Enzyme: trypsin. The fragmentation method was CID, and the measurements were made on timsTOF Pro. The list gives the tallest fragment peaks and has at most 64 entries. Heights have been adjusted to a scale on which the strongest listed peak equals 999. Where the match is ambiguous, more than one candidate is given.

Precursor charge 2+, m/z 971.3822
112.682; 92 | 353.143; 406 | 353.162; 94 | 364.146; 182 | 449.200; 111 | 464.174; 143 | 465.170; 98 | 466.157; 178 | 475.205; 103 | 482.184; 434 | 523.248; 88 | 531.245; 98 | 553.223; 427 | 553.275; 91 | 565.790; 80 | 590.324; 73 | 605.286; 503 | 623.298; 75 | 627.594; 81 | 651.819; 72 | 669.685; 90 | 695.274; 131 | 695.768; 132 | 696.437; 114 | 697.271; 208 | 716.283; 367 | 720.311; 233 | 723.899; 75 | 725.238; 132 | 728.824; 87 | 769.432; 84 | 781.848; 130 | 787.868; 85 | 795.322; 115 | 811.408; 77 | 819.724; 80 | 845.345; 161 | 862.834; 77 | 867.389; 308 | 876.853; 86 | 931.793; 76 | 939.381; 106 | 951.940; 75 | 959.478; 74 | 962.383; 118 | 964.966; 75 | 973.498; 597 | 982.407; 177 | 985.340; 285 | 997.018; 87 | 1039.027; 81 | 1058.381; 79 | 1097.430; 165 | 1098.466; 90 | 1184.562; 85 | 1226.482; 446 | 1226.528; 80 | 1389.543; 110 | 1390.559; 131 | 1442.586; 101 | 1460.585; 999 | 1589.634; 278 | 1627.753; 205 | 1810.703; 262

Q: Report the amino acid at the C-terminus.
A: Residue: asparagine (N).

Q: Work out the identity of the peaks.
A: 353.143 is y3+ +YGN; 482.184 is y4+ +E; 553.223 is y5+ +A; 716.283 is y6+ +Y; 845.345 is y7+ +E; 449.200 is b4+; 605.286 is b6+ +GV; 720.311 is b7+ +D; 867.389 is b8+ +F; 982.407 is b9+ +D; 1097.430 is b10+ +D; 1226.482 is b11+ +E; 1389.543 is b12+ +Y; 1460.585 is b13+ +A; 1589.634 is b14+ +E; 464.174 is y4-H2O+; 465.170 is y4-NH3+; 1442.586 is b13-H2O+; 962.383 is precursor-H2O++; 364.146 is EYA internal

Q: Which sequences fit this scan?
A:
1) YGLDGVDFDDEYAEYGN: almost certain, 99%

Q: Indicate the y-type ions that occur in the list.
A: y3, y4, y5, y6 and y7.